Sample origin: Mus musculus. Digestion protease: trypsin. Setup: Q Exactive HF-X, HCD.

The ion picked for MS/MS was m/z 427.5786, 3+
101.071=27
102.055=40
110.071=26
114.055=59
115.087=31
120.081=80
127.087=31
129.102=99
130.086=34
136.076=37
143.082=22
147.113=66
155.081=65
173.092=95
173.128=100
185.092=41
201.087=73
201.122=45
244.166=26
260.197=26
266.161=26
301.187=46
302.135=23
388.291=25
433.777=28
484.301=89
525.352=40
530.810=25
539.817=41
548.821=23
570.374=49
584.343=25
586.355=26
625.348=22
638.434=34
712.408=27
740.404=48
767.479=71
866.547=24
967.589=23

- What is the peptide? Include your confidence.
  1. [Acetyl]-AAETVELHKLK (prob. 99%)

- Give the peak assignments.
  129.10 y1-18, 484.30 y8^2+, 767.48 y6, 147.11 y1, 114.06 b1, 539.82 y9-18^2+, 185.09 b2, 102.06 imm. E, 525.35 y4, 130.09 y1-17, 638.43 y5, 433.78 y7^2+, 260.20 y2, 110.07 imm. H, 584.34 y10^2+, 388.29 y3, 866.55 y7, 302.14 AET internal, 967.59 y8, 548.82 y9^2+

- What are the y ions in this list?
  y1, y2, y3, y4, y5, y6, y7, y8, y9 and y10.

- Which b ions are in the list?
  b1 and b2.

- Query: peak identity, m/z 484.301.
  m/z 484.301 = y8^2+; the last 8 residues (TVELHKLK), charge 2+.